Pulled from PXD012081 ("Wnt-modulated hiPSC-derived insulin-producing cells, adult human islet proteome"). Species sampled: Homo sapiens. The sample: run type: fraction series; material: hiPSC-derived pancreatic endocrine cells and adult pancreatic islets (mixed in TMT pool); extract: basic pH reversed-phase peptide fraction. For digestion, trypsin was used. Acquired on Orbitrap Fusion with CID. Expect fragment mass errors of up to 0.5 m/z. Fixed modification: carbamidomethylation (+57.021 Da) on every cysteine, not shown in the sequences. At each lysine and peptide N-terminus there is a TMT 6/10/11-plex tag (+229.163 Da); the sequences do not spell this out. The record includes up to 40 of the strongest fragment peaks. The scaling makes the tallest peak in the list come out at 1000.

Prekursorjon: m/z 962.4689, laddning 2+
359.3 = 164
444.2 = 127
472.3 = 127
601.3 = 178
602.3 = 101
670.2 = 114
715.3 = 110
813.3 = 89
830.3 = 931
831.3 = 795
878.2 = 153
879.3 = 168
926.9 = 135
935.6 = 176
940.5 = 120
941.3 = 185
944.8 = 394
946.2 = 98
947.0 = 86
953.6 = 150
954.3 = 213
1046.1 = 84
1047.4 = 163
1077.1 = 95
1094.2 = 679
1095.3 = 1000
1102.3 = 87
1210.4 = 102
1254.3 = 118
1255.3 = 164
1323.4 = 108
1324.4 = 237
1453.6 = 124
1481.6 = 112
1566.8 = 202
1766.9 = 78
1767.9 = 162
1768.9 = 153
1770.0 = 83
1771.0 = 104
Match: ELENYTDCPELVGR
Match probability: 99%
Modifications: only the fixed ones
Monoisotopic mass: 1922.9247 Da
Bonds covered: 7 of 13
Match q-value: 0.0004
Protein match: Guanine nucleotide exchange factor DBS (MCF2L, O15068)
Organism: Homo sapiens
Measured neutral mass: 1922.923 Da
Explained peaks:
y6: 670.2
y7: 830.3
y11: 1323.4
b1: 359.3
b2: 472.3
b3: 601.3
b4: 715.3
b5: 878.2
b7: 1094.2
b8: 1254.3
y7-NH3: 813.3
y4 or a2: 444.2
prec-H2O^2+: 953.6